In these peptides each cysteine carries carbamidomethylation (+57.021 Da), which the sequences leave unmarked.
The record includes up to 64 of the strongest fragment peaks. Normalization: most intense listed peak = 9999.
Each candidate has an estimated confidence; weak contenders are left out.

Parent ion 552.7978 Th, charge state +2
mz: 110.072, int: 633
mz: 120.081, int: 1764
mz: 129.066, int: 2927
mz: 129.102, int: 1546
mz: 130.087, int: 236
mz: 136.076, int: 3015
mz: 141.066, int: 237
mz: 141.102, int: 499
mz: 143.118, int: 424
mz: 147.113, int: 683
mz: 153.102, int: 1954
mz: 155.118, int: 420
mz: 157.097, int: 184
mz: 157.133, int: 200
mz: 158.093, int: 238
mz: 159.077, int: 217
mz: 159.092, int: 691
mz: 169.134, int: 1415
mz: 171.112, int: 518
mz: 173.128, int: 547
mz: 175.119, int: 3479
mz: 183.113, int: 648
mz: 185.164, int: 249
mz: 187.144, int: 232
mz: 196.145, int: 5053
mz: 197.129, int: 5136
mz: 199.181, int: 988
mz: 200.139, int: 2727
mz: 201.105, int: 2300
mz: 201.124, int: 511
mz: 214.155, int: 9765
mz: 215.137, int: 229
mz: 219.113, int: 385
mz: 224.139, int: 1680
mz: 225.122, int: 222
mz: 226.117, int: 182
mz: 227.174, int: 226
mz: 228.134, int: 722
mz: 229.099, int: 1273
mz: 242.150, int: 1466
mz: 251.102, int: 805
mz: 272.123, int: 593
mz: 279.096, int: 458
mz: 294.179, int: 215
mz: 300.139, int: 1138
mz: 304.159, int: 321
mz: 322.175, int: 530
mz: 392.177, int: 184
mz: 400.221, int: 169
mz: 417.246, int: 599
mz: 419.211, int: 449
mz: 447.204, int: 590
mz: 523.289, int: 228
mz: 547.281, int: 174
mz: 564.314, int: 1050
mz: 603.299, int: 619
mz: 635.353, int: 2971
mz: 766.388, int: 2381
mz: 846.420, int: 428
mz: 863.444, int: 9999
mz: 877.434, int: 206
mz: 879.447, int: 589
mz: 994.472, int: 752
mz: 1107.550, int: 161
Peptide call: QIPMAFLER
Est. probability: 99%
Molecular formula: C50H81N13O13S; Monoisotopic mass: 1103.5798 Da; Precursor error: +1.2 ppm; Matched intensity: 52%; Cleavages seen: 7 of 8; Order taken from the database: Q1-I2
Matched peaks: 120.08: imm. F, 158.09: y1-NH3+, 175.12: y1+, 201.11: int. PM-CO, 214.16: a2+, 219.11: int. AF, 224.14: b2-H2O+, 225.12: b2-NH3+, 229.10: int. PM, 242.15: b2+, 300.14: int. PMA, 304.16: y2+, 322.18: b3-NH3+, 400.22: y3-NH3+, 417.25: y3+, 447.20: int. PMAF, 564.31: y4+, 635.35: y5+, 766.39: y6+, 846.42: y7-NH3+, 863.44: y7+

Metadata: The peptides result from digestion with trypsin. Data acquired on Q Exactive.